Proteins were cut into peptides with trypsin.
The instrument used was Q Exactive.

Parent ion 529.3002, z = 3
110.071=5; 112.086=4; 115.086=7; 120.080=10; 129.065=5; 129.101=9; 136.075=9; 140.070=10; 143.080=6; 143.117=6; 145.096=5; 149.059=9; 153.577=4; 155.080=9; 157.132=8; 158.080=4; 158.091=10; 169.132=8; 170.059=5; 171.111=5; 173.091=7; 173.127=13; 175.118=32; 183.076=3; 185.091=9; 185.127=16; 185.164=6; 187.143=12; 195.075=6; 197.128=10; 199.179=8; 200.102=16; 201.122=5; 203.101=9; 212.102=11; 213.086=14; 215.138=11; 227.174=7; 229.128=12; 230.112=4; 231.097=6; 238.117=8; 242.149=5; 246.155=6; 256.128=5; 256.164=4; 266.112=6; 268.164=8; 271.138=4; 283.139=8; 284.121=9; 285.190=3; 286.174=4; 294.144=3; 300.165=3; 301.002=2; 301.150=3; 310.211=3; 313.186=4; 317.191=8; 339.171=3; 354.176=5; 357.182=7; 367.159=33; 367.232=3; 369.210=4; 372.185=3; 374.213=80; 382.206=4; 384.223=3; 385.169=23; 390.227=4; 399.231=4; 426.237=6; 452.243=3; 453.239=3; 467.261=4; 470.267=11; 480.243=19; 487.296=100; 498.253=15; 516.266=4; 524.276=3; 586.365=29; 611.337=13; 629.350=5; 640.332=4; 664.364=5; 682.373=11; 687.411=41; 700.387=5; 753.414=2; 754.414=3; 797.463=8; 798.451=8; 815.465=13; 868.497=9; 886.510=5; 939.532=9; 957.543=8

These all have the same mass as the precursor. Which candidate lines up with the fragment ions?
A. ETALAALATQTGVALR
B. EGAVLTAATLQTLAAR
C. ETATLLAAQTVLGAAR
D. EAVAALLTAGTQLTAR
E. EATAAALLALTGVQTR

ETATLLAAQTVLGAAR, listed as C.

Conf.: confident
Interpreted peaks: 175.118 y1, 246.155 y2, 317.191 y3, 374.213 y4, 487.296 y5, 586.365 y6, 687.411 y7, 815.465 y8, 886.510 y9, 957.543 y10, 231.097 b2, 516.266 b5, 629.350 b6, 700.387 b7, 158.091 y1-NH3, 229.128 y2-NH3, 300.165 y3-NH3, 357.182 y4-NH3, 470.267 y5-NH3, 797.463 y8-H2O, 798.451 y8-NH3, 399.231 y8-H2O^2, 868.497 y9-H2O, 939.532 y10-H2O, 213.086 b2-H2O, 284.121 b3-H2O, 385.169 b4-H2O, 498.253 b5-H2O, 611.337 b6-H2O, 682.373 b7-H2O, 753.414 b8-H2O, 203.101 a2, 115.086 int. AA-CO, 129.065 int. GA, 143.080 int. AA, 143.117 int. LG-CO, 145.096 int. TA-CO, 155.080 int. TA-H2O, 157.132 int. LA-CO, 171.111 int. LG, 173.091 int. TA, 173.127 int. TV-CO, 185.127 int. LA, 187.143 int. TL-CO, 197.128 int. TL-H2O, 199.179 int. LL-CO, 200.102 int. AQ, 201.122 int. TV, 212.102 int. QT-H2O, 215.138 int. TL, 227.174 int. LL, 230.112 int. QT, 242.149 int. LGA, 256.164 int. LAA, 268.164 int. ATL-H2O, 271.138 int. AAQ, 283.139 int. AQT-H2O, 286.174 int. ATL, 301.150 int. AQT, 313.186 int. LGAA, 372.185 int. AAQT, 384.223 int. LAAQ, 112.086 imm. R-NH3